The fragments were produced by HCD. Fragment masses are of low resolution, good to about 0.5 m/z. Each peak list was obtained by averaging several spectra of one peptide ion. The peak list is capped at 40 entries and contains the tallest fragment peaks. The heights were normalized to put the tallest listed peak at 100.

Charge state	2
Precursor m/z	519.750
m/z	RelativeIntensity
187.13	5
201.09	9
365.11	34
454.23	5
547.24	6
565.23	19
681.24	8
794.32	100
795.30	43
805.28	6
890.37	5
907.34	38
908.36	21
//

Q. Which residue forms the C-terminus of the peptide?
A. That is lysine (K).

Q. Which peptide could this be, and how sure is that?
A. MLNDEAFAK (very strong, 99%)

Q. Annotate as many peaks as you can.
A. 201.09 (y2-NH3); 365.11 (y3); 454.23 (y8(2+)); 547.24 (y5-H2O); 565.23 (y5); 794.32 (y7); 795.30 (y7+i); 890.37 (y8-NH3); 907.34 (y8); 908.36 (y8+i)

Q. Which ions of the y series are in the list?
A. y3, y5, y7 and y8.